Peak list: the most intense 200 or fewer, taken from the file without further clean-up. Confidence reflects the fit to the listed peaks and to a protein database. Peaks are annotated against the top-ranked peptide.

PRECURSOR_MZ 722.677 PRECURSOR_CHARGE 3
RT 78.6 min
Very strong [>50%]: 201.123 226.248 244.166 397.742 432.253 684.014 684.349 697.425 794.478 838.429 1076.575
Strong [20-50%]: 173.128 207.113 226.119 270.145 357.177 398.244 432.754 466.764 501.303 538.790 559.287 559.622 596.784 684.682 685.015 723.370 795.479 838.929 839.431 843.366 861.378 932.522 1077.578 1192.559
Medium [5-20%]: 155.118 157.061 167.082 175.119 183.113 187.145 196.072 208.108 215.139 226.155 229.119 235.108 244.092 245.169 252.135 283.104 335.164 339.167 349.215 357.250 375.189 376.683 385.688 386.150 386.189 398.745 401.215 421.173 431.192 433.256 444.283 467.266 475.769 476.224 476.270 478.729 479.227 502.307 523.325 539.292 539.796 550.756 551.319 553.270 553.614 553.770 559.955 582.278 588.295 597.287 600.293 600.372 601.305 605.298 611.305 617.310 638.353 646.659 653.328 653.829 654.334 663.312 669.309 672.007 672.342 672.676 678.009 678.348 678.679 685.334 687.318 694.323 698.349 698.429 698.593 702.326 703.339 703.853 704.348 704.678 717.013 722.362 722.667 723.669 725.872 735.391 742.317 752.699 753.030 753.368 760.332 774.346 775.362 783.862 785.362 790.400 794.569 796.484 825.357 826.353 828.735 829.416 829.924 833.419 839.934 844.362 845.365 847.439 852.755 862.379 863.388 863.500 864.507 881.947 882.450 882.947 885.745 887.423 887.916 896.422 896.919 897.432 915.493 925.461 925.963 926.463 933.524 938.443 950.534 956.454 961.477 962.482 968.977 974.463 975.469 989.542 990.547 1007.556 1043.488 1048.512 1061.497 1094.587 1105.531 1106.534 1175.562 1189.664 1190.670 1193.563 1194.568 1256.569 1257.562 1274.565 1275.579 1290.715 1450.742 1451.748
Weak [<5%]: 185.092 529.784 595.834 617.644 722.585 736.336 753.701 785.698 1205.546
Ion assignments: 244.166 [y(2)+]; 357.250 [y(3)+]; 444.283 [y(4)+]; 501.303 [y(5)+]; 600.372 [y(6)+]; 697.425 [y(7)+]; 349.215 [y(7)++]; 794.478 [y(8)+]; 397.742 [y(8)++]; 961.477 [y(9)+]; 1048.512 [y(10)+]; 1105.531 [y(11)+]; 553.270 [y(11)++]; 1192.559 [y(12)+]; 596.784 [y(12)++]; 653.328 [y(13)++]; 703.853 [y(14)++]; 783.862 [y(15)++]; 896.422 [y(17)++]; 201.123 [b(2)+]; 375.189 [b(4)+]; 760.332 [b(7)+]; 861.378 [b(8)+]; 974.463 [b(9)+]; 1061.497 [b(10)+]; 1205.546 [b(12)+]; 226.155 [y(2)-H2O+]; 863.500 [y(9)-H3PO4+]; 432.253 [y(9)-H3PO4++]; 950.534 [y(10)-H3PO4+]; 475.769 [y(10)-H3PO4++]; 1007.556 [y(11)-H3PO4+]; 1094.587 [y(12)-H3PO4+]; 847.439 [y(17)-H3PO4++]; 887.423 [y(17)-H2O++]; 183.113 [b(2)-H2O+]; 270.145 [b(3)-H2O+]; 357.177 [b(4)-H2O+]; 742.317 [b(7)-H2O+]; 843.366 [b(8)-H2O+]; 956.454 [b(9)-H2O+]; 1043.488 [b(10)-H2O+]; 1274.565 [b(13)-H3PO4+]; 173.128 [a(2)+]; 167.082 [int. SP-H2O]; 185.092 [int. SP]; 187.145 [int. TL-CO]; 215.139 [int. TL]; 226.119 [int. PQ]; 386.150 [int. PQC[Carbamidomethyl]]; 551.319 [int. PPVGSL]; 687.318 [int. PQC[Carbamidomethyl]TLS]; 245.169 [y(2)+ isotope]; 398.244 [y(8)++ isotope]; 398.745 [y(8)++ 2nd isotope]; 432.754 [y(9)-H3PO4++ isotope]; 433.256 [y(9)-H3PO4++ 2nd isotope]; 476.270 [y(10)-H3PO4++ isotope]; 502.307 [y(5)+ isotope]; 553.770 [y(11)++ isotope]; 597.287 [y(12)++ isotope]; 653.829 [y(13)++ isotope]; 654.334 [y(13)++ 2nd isotope]; 698.429 [y(7)+ isotope]; 795.479 [y(8)+ isotope]; 796.484 [y(8)+ 2nd isotope]; 844.362 [b(8)-H2O+ isotope]; 845.365 [b(8)-H2O+ 2nd isotope]; 862.379 [b(8)+ isotope]; 863.388 [b(8)+ 2nd isotope]; 864.507 [y(9)-H3PO4+ isotope]; 896.919 [y(17)++ isotope]; 962.482 [y(9)+ isotope]; 975.469 [b(9)+ isotope]; 1106.534 [y(11)+ isotope]; 1193.563 [y(12)+ isotope]; 1194.568 [y(12)+ 2nd isotope]; 1275.579 [b(13)-H3PO4+ isotope]
Candidate: LSSSPQC[Carbamidomethyl]TLSGSS[Phospho]PPVGSLPK
P(correct): 98%

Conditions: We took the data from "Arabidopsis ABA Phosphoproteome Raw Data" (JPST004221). The sample derives from Arabidopsis thaliana. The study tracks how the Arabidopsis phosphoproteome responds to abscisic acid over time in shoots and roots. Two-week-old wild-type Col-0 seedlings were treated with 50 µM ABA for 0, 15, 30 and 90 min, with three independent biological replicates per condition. Conditions of this sample: strain: Col-0; genotype: wild type; material: shoot; treatment: abscisic acid (ABA); dose: 50 µM; time: 90 min; extract: phosphopeptide enrichment (HAMMOC). Digestion enzyme: trypsin. Note that the data were acquired on Q Exactive with HCD fragmentation.